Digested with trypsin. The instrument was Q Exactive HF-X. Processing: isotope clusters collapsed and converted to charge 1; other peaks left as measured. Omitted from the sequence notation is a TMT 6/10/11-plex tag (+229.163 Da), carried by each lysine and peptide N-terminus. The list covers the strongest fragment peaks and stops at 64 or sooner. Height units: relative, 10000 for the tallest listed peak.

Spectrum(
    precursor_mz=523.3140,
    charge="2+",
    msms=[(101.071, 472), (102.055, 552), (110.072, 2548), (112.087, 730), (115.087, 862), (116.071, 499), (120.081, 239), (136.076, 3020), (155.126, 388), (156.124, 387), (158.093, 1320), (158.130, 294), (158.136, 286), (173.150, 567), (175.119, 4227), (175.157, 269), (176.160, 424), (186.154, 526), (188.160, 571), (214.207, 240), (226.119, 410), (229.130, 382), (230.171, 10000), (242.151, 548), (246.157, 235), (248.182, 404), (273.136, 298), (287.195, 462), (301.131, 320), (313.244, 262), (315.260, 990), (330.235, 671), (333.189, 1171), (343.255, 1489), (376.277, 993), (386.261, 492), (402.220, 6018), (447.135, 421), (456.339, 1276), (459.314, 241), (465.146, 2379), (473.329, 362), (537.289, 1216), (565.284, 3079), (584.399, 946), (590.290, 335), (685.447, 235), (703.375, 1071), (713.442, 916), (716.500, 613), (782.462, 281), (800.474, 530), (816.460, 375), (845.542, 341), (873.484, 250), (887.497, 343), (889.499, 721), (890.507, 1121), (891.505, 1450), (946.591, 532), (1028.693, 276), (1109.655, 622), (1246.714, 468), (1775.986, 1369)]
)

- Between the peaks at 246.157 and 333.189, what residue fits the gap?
  The separation is 87.032, consistent with serine (S) at residue mass 87.032.

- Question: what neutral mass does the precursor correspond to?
  Using (m/z − 1.00728) × 2, the mass is 1044.613 Da.

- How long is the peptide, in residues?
  Peptide length = 7 residues.

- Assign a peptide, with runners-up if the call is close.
  ILQESAR (near certain, 98%)

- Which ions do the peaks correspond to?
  {"y1": 175.12, "y2": 246.16, "y3": 333.19, "y5": 590.29, "y6": 703.38, "b1": 343.26, "b2": 456.34, "b3": 584.40, "b4": 713.44, "b5": 800.47, "y1-NH3": 158.09, "y2-NH3": 229.13, "b5-H2O": 782.46, "a1": 315.26, "a4": 685.45, "Q immonium": 101.07, "E immonium": 102.06, "R-NH3 immonium": 112.09, "intact tag": 230.17}

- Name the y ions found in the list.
  y1, y2, y3, y5 and y6.